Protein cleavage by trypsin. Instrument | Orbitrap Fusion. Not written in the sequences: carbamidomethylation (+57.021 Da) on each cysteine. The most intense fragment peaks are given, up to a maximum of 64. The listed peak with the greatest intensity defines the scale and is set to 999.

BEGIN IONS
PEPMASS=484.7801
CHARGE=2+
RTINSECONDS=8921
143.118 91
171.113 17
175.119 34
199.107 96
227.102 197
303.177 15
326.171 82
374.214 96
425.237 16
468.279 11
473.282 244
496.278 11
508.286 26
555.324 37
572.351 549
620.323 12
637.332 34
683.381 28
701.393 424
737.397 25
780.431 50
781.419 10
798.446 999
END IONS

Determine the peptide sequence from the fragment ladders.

Precursor: m/z 484.7801; charge: 2+; neutral mass: 967.546 Da.

y series, reading in from the C-terminus, initial value water plus a proton (19.018):
y1 175.119: +156.101 = R
y2 303.177: +128.058 = Q
y3 374.214: +71.037 = A
y4 473.282: +99.068 = V
y5 572.351: +99.069 = V
y6 701.393: +129.042 = E
y7 798.446: +97.053 = P
Going from the last y ion to the whole peptide (MH+): 170.11 = a mass that would fit A + V, or G + L/I

The b-ion series, read from the N-terminus, with a start of 1.007 (one proton):
b2 171.113: +170.106 = a mass that would fit A + V, or G + L/I
b? 496.278: +325.165 = an unread stretch

Partial sequence: [170.106 Da]PEVVAQR.

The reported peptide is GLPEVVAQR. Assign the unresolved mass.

GL accounts for the 170.106 gap (calc. 170.106).
Calculated mass 967.545 Da; observed 967.546 Da.

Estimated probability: 0.99
Ion assignments:
ion	m/z
y7	798.446
y5	572.351
y6	701.393
y4	473.282
PE internal	227.102
PE-28 internal	199.107
y3	374.214
a2	143.118
PEV internal	326.171
y7-18	780.431
y5-17	555.324
y1	175.119
y6-18	683.381
b2	171.113
PEVV internal	425.237
y2	303.177
b5	496.278
a5	468.279
y7-17	781.419